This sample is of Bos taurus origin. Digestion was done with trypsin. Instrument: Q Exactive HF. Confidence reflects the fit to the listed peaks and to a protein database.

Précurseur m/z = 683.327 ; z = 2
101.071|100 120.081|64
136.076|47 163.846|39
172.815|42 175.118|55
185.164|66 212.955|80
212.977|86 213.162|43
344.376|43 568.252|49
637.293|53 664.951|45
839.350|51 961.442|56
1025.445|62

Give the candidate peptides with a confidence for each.
1) VLQWSDSEM(+15.99)VR - confident, 99%

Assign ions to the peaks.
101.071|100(immonium Q) 120.081|64(?)
136.076|47(?) 163.846|39(?)
172.815|42(?) 175.118|55(y1+)
185.164|66(a2+) 212.955|80(?)
212.977|86(?) 213.162|43(b2+)
344.376|43(?) 568.252|49(y9-H2O++)
637.293|53(y5+) 664.951|45(?)
839.350|51(y7+) 961.442|56(?)
1025.445|62(y8+)

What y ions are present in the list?
y1, y5, y7 and y8.

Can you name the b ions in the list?
b2.

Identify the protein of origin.
Ras-related protein Rab (RAB29, A5PJV4), residues 48 to 58.